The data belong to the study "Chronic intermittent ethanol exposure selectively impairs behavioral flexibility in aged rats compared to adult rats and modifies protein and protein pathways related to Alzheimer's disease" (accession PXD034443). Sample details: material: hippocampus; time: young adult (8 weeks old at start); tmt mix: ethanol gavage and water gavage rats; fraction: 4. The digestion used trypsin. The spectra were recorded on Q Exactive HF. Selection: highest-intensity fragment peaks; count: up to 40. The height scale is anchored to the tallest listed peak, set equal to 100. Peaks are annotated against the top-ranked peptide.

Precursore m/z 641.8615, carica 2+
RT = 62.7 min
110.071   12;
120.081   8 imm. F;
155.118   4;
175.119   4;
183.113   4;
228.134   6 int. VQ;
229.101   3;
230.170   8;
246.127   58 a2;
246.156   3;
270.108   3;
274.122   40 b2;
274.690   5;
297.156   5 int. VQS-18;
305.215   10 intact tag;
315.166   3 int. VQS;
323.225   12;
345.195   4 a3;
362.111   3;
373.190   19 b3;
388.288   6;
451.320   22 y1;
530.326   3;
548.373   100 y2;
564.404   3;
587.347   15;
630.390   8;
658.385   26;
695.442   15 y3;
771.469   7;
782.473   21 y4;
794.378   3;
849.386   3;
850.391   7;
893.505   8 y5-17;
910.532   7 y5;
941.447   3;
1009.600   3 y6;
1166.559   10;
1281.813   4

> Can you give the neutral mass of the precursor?
1281.708 Da [(m/z − 1.00728) × 2].

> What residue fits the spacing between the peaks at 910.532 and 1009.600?
The residue mass of valine (V) is 99.068, which matches the gap of 99.068.

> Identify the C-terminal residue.
Lysine, written K.

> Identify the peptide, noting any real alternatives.
C[Carbamidomethyl]LVQSFPK[TMTpro] (confident)

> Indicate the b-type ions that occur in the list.
b2 and b3.

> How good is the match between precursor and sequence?
By calculation the m/z is 641.8611, which means an error of +0.7 ppm.

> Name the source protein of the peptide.
NACHT and WD repeat domain containing 2 (Nwd2, A0A0G2JZT1), residues 492 to 499.

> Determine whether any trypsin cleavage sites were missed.
Count: 0.